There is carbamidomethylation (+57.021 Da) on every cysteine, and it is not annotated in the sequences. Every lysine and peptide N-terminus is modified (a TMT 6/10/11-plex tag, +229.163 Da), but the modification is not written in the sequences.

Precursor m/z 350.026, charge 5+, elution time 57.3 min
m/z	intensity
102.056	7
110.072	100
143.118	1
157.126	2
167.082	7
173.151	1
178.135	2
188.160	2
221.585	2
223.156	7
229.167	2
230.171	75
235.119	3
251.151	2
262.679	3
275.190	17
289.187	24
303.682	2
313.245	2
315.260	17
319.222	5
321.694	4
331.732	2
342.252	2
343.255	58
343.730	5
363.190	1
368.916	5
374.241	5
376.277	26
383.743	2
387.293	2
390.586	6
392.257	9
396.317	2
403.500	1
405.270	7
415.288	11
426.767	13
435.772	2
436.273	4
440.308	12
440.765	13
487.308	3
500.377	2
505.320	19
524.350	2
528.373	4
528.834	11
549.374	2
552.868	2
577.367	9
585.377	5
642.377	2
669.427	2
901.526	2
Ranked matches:
1) LPHLGKHEK (confidence 0.99)
Share of listed intensity explained: 79%; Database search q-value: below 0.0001; Protein's organism: Mus musculus
Fragment annotation:
102.056: E immonium
110.072: H immonium
223.156: int. HL-28
230.171: intact tag
235.119: int. PH
251.151: int. HL
289.187: b3^2
315.260: a1
321.694: y3^2
343.255: b1
368.916: b6^3
374.241: b5^2
376.277: y1
387.293: int. GK-28
390.586: y6^3
415.288: int. GK
436.273: y7^3
440.308: b2
487.308: y2-18
505.320: y2
528.373: int. LGK
528.834: y5^2
549.374: a3
552.868: b6^2
577.367: b3
585.377: y6^2
642.377: y3

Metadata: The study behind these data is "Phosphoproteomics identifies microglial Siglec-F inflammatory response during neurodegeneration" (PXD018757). Sample species: Mus musculus. Sample details: method: TMT labelled, phosphopeptide enrichment, LC-MS/MS. The digesting enzyme was trypsin. Method used for fragmentation: HCD.